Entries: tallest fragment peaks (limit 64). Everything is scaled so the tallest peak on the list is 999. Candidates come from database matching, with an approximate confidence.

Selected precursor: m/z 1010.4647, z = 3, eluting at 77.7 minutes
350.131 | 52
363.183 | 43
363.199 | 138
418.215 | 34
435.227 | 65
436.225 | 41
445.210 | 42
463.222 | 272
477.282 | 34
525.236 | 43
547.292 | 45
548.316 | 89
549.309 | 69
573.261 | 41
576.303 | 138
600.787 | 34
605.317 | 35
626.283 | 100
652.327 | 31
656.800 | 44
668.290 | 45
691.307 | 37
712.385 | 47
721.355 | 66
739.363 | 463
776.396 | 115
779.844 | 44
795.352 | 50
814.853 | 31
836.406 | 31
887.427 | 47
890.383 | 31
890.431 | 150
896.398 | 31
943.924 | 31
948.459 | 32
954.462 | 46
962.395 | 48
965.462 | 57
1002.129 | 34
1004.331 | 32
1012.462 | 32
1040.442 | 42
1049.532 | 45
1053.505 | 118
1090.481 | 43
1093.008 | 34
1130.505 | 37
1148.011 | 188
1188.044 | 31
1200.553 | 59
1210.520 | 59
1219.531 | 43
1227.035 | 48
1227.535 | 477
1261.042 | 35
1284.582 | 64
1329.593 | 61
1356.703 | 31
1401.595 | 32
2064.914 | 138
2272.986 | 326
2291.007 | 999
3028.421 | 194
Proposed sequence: SDFLIYPEYEITNDEFYNGNEISTR
Certainty: 0.99
Modified residues: none
Molecular formula: C136H193N31O48
Monoisotopic mass: 3028.3614 Da
Mass error: +3.6 ppm
Matched intensity: 65%
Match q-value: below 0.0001
Source protein: DUF4249 domain-containing protein (SAMN05444388_103134, A0A1M5KLZ8)
Residues: 178-202
Organism: Flavobacterium johnsoniae
Observed mass: 3028.372 Da
Order not fixed by the main ion series: S1-F3, Y9-T12, N13-D14, G19-N20, E21-I22, S23-R25
Peak identities:
- 2291.007: y19
- 1227.535: y20^2
- 739.363: b6
- 2272.986: y19-H2O
- 463.222: b4
- 890.431: y8
- 363.199: y3
- 576.303: b5
- 2064.914: y17
- 1053.505: y9
- 776.396: y7
- 721.355: b6-H2O
- 435.227: a4
- 1329.593: y11
- 1200.553: y10
- 965.462: b8
- 350.131: b3
- 779.844: y13^2
- 656.800: y11-NH3^2
- 445.210: b4-H2O
- 605.317: y5
- 600.787: y10^2
- 836.406: b7

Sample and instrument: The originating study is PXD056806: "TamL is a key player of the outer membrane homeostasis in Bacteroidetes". Source organism: Flavobacterium johnsoniae. Sample conditions: medium: CYE medium. The sample was digested using trypsin. Instrument | timsTOF Pro.